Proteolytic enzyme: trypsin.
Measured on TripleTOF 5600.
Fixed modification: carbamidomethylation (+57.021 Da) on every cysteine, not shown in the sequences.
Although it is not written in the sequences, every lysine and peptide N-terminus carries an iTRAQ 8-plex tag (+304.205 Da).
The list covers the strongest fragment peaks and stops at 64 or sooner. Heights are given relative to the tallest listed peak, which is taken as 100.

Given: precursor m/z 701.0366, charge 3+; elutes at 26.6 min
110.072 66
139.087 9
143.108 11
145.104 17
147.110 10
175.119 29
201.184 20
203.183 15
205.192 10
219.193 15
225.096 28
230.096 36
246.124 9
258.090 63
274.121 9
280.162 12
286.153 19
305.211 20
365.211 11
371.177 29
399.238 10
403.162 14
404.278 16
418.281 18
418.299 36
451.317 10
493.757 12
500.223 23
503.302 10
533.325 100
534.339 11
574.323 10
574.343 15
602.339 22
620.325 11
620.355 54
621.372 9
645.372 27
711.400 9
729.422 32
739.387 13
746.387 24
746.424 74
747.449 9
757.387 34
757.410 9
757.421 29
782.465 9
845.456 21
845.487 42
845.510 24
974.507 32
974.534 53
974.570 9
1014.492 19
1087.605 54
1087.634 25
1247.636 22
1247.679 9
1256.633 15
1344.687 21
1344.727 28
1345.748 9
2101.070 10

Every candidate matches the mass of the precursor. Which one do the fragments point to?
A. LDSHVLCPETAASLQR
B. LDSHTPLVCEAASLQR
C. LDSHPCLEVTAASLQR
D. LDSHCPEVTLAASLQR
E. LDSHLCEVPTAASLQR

C
Matches among the b and y ions: 10 for A, 9 for B, 16 for C, 11 for D and 10 for E.

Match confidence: 0.99
Peak annotations: 175.119 = y1 | 503.302 = y4 | 574.323 = y5 | 645.372 = y6 | 746.424 = y7 | 845.487 = y8 | 974.534 = y9 | 1087.605 = y10 | 1247.636 = y11 | 1344.687 = y12 | 418.299 = b1 | 533.325 = b2 | 620.355 = b3 | 757.410 = b4 | 1014.492 = b6 | 1256.633 = b8 | 286.153 = y2-NH3 | 399.238 = y3-NH3 | 602.339 = b3-H2O | 729.422 = a4 | 225.096 = internal SH | 230.096 = internal PC-CO | 258.090 = internal PC | 274.121 = internal CL | 371.177 = internal PCL | 403.162 = internal CLE | 110.072 = imm. H | 305.211 = tag ion